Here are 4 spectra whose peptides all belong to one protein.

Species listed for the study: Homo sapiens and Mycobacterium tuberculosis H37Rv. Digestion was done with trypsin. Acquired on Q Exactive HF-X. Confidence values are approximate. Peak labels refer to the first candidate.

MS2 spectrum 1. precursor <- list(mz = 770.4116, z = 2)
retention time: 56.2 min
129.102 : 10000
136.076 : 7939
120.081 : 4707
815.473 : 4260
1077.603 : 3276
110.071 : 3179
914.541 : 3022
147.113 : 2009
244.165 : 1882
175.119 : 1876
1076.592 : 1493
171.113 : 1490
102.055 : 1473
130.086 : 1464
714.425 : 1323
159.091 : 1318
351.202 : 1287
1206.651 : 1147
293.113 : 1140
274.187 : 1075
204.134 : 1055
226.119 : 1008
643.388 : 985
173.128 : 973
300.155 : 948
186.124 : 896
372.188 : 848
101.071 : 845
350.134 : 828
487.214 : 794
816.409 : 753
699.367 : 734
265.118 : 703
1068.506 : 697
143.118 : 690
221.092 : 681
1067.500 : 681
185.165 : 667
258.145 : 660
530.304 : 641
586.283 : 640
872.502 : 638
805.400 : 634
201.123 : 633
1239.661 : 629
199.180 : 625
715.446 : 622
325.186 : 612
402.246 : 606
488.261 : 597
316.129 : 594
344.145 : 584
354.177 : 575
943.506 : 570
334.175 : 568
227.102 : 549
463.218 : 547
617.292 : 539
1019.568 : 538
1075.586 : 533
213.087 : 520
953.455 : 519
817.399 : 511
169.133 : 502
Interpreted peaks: y1+ +R (175.119); y3+ +NL (402.246); y4+ +Q (530.304); y5+ +L (643.388); y6+ +A (714.425); y7+ +T (815.473); y8+ +V (914.541); y9+ +Y (1077.603); y10+ +E (1206.651); b2+ +LG (171.113); b3+ +Y (334.175); b4+ +E (463.218); a2+ (143.118); GYE internal (350.134); Q immonium (101.071); E immonium (102.055); Y immonium (136.076)
Suggested sequence: LGYEYVTALQNLR
How sure: secure

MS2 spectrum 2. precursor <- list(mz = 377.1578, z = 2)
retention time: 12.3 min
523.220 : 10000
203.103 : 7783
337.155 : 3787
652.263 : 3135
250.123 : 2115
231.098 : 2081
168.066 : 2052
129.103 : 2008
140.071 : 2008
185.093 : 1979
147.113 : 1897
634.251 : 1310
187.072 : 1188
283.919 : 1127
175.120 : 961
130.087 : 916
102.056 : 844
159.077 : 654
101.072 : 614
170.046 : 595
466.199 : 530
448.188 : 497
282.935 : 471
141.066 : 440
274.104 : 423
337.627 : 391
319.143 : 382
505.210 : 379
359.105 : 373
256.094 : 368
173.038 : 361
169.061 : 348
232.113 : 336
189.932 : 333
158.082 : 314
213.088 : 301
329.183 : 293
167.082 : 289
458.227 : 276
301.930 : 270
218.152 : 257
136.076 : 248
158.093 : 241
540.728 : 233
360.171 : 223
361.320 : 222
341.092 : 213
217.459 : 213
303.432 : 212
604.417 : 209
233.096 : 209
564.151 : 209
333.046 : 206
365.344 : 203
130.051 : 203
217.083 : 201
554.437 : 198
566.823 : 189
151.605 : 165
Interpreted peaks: y1+ +K (147.113); y2+ +C (250.123); y3+ +S (337.155); y4+ +E (466.199); y5+ +G (523.220); y6+ +E (652.263); b2+ +TE (231.098); y1-H2O+ (129.103); y1-NH3+ (130.087); y2-H2O+ (232.113); y2-NH3+ (233.096); y3-H2O+ (319.143); y4-H2O+ (448.188); y5-H2O+ (505.210); y6-H2O+ (634.251); b2-H2O+ (213.088); a2+ (203.103); EG-CO internal (159.077); EG-H2O internal (169.061); EG internal (187.072); ES internal (217.083); GES-H2O internal (256.094); GES internal (274.104); E immonium (102.056)
Suggested sequence: TEGESCK
How sure: secure

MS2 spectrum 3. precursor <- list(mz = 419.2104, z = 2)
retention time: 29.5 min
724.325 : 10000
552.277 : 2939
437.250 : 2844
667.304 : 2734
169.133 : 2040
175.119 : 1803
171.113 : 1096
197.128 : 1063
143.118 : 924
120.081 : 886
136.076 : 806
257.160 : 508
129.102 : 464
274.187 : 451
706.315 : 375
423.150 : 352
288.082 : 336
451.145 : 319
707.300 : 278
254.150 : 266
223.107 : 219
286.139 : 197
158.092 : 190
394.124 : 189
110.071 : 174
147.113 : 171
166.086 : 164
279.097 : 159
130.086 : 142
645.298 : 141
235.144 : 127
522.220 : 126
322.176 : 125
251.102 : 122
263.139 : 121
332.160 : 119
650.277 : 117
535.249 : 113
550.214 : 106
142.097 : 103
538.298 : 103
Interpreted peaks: y1+ +R (175.119); y2+ +V (274.187); y3+ +Y (437.250); y4+ +D (552.277); y5+ +D (667.304); y6+ +G (724.325); b2+ +LG (171.113); b3+ +D (286.139); y1-NH3+ (158.092); y2-NH3+ (257.160); y4-NH3+ (535.249); y5-NH3+ (650.277); y6-H2O+ (706.315); y6-NH3+ (707.300); a2+ (143.118); YV-CO internal (235.144); DY-CO internal (251.102); YV internal (263.139); DY internal (279.097); GDD internal (288.082); DDY internal (394.124); GDDY internal (451.145); Y immonium (136.076)
Suggested sequence: LGDDYVR
How sure: secure

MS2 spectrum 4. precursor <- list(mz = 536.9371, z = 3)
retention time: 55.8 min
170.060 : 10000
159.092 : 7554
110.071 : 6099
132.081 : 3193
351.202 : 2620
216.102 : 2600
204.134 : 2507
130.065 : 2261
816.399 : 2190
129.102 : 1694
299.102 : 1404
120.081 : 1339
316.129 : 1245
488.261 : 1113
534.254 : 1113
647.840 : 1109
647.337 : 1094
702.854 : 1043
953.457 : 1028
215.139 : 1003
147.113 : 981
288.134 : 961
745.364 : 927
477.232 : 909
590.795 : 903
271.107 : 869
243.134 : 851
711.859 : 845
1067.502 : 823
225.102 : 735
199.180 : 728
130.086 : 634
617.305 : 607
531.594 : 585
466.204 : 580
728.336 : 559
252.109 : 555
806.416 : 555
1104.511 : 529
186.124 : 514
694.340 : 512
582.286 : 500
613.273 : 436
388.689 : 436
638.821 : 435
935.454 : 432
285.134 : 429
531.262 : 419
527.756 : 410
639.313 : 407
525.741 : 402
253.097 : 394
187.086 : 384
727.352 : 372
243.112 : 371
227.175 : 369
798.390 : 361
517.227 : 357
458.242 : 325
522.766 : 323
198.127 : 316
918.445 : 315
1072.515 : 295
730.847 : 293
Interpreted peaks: y1+ +K (147.113); y2+ +G (204.134); y3+ +F (351.202); y4+ +H (488.261); y5+ +E (617.305); y6+ +Q (745.364); y7+ +A (816.399); y8+ +H (953.457); y8++ (477.232); y9+ +N (1067.502); y9++ (534.254); y10++ +L (590.795); y11++ +L (647.337); y12++ +E (711.859); b2+ +WE (316.129); y1-H2O+ (129.102); y1-NH3+ (130.086); y2-H2O+ (186.124); y6-H2O+ (727.352); y6-NH3+ (728.336); y7-H2O+ (798.390); y8-H2O+ (935.454); y9-NH3++ (525.741); y10-NH3++ (582.286); y11-NH3++ (638.821); y12-H2O++ (702.854); b5-NH3+ (639.313); b6-NH3++ (388.689); b9-NH3+ (1104.511); a2+ (288.134); parent-NH3+++ (531.262); LL-CO internal (199.180); EL-CO internal (215.139); LL internal (227.175); EL internal (243.134); NH internal (252.109); HF internal (285.134); HAQE internal (466.204); H immonium (110.071); F immonium (120.081); W immonium (159.092); parent-NH3+++ 13C (531.594); y11++ 13C (647.840)
Suggested sequence: WELLNHAQEHFGK
How sure: secure

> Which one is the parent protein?
Serotransferrin (TF, Q29443, Bos taurus).

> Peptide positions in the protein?
WELLNHAQEHFGK (287-299), LGYEYVTALQNLR (338-350), TEGESCK (436-442), LGDDYVR (676-682).

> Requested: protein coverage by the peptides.
Of the 704 residues in the protein, the peptides cover 40, or 6%.